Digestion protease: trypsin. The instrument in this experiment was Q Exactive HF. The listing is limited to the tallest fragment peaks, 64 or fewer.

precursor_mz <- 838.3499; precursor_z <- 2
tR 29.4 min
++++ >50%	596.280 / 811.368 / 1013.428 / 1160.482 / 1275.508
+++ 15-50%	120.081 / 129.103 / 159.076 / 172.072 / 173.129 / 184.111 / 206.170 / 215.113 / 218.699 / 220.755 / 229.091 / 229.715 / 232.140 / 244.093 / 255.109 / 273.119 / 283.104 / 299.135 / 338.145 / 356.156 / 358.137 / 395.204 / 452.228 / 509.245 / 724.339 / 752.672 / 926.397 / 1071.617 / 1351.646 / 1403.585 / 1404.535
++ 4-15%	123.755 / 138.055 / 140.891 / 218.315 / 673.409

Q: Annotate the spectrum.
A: y2 (232.140), y3 (395.204), y4 (452.228), y5 (509.245), y6 (596.280), y7 (724.339), y8 (811.368), y9 (926.397), y10 (1013.428), y11 (1160.482), y12 (1275.508), y14 (1403.585), b2 (159.076), b3 (273.119), y2-NH3 (215.113), b3-H2O (255.109), int. GN (172.072), int. GNG (229.091), int. GAD (244.093), int. NGAD (358.137), F immonium (120.081)

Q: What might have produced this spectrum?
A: {"TGNGADFSDSQSGGYGR": "confident, 99%"}

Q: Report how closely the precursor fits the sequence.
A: Calculation gives m/z 838.3508, hence an error of -1.0 ppm.

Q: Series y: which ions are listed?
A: y2, y3, y4, y5, y6, y7, y8, y9, y10, y11, y12 and y14.